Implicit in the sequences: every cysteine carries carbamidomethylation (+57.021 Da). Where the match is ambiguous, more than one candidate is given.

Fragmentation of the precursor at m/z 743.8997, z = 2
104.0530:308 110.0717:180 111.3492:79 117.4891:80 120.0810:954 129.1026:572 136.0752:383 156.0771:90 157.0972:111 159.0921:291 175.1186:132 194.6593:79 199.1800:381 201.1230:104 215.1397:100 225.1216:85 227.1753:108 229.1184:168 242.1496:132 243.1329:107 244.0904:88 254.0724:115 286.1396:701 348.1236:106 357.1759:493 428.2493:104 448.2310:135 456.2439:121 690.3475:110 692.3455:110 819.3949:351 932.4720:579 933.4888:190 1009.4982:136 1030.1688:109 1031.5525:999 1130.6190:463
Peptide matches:
  DGLAVVIEELICR (confidence 98%)
Modified residues: only the fixed ones
Molecular formula: C64H111N17O21S
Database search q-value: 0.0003
Order not shown by the fragments: D1-L3, E8-L10, I11-C12
Peak annotations:
m/z 175.12: y1 +R
m/z 448.23: y3 +IC
m/z 819.39: y6 +EEL
m/z 932.47: y7 +I
m/z 1031.55: y8 +V
m/z 1130.62: y9 +V
m/z 286.14: b3 +DGL
m/z 357.18: b4 +A
m/z 456.24: b5 +V
m/z 428.25: a5
m/z 199.18: int(LI-CO)
m/z 215.14: int(IE-CO)
m/z 225.12: int(IE-H2O)
m/z 227.18: int(LI)
m/z 242.15: int(GLA)
m/z 243.13: int(IE)

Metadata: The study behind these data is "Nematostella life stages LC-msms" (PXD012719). The sample analysed here came from Nematostella vectensis. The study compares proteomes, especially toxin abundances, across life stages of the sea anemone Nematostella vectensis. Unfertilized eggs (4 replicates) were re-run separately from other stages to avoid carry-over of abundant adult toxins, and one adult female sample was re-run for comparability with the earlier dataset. Enzyme: trypsin. MS/MS acquired on Q Exactive. Fragment m/z values are singly charged equivalents where a charge could be assigned, and as recorded otherwise.